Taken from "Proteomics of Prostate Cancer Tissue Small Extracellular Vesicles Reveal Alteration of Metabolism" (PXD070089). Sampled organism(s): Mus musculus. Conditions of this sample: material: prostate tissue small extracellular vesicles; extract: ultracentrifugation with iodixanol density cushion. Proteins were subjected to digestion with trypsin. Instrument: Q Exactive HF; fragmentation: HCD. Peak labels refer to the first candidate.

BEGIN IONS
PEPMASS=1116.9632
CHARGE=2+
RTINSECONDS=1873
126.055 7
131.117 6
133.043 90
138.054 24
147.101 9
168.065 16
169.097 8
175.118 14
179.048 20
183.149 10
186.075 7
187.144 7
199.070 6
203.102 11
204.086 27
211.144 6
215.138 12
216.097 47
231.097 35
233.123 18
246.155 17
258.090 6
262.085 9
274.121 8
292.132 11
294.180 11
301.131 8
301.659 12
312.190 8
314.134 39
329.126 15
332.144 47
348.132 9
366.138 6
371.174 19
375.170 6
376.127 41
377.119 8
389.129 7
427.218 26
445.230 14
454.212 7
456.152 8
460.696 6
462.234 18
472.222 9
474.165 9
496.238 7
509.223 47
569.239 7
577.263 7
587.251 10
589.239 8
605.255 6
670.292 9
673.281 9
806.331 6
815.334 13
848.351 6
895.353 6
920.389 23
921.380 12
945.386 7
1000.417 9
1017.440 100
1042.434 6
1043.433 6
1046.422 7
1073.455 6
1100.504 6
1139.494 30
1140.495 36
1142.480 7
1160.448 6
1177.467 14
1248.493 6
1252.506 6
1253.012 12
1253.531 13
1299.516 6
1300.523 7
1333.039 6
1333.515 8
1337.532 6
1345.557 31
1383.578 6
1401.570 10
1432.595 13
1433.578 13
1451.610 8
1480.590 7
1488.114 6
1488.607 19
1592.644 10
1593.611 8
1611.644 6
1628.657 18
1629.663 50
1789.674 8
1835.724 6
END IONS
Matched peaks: 133.043 immonium C(cam), 332.144 b3, 314.134 b3-H2O, 1140.495 y9 isotope, 231.097 b2, 1139.494 y9, 427.218 b4-H2O, 179.048 y1, 371.174 LC[+57.0215]P internal, 1628.657 y13, 445.230 b4, 815.334 b7-H2O, 292.132 y2, 203.102 a2, 587.251 b5-H2O, 472.222 TLC[+57.0215]P internal, 274.121 y2-H2O, 1300.523 y10 isotope, 577.263 a5, 389.129 C[+57.0215]PM internal, 945.386 y7, 375.170 TLC[+57.0215] internal, 605.255 b5, 1299.516 y10, 1043.433 y8 isotope, 1042.434 y8
Match: TETLC[+57.0215]PMTC[+57.0215]PPHSHYELC[+57.0215]
Chance of being right: 0.99
Competing matches: none close
Mods: carbamidomethylation on C5, carbamidomethylation on C9 and carbamidomethylation on C18 | Chemical formula: C93H141N25O31S4 | Error: +0.5 ppm | Cleavages seen: 10 of 17 | Precursor neutral mass: 2231.912 Da | Residues whose order the peaks leave open: T1-E2, P6-T8, H12-E16